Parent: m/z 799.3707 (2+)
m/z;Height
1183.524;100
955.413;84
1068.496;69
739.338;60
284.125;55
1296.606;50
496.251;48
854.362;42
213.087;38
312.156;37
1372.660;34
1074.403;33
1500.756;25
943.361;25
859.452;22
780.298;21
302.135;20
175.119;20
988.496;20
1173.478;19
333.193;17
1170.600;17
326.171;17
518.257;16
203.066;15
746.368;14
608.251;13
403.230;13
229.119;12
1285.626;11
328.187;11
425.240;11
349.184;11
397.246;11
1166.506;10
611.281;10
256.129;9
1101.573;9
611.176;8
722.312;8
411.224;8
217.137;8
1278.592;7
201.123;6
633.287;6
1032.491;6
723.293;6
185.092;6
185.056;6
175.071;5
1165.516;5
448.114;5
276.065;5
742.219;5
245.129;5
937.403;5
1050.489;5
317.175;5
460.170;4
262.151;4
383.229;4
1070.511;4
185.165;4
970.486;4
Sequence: DSVLDLTDQDFSSR
Confidence in the match: confident, 99%
PTMs: none
Calculated mass: 1596.7267 Da
Precursor error: +0.1 ppm
Matched intensity: 56%
Protein: Protein disulfide-isomerase (g.28161, A0A1B6EMG6)
Protein positions: 19-32
Observed mass: 1596.727 Da
Cleavage: one end was not made by the enzyme
Residues the ladder does not order: D1-S2
Explained peaks: 175.071 a2; 175.119 y1; 185.056 b2-H2O; 201.123 LD-CO internal; 203.066 b2; 229.119 LD internal; 262.151 y2; 284.125 b3-H2O; 302.135 b3; 328.187 VLD internal; 349.184 y3; 460.170 TDQD internal; 496.251 y4; 611.281 y5; 722.312 y6-NH3; 739.338 y6; 854.362 y7; 937.403 y8-H2O; 955.413 y8; 1050.489 y9-H2O; 1068.496 y9; 1165.516 y10-H2O; 1166.506 y10-NH3; 1183.524 y10; 1278.592 y11-H2O; 1296.606 y11

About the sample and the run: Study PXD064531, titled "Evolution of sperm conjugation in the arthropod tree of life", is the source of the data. Recorded for this sample: organism: Cuerna striata; material: spermatostyles (pooled from several males); extract: SDS-PAGE gel slice, in-gel tryptic digest; fraction: gel slice 2. Enzymatic digestion was performed using trypsin. Acquired on Orbitrap Fusion Lumos.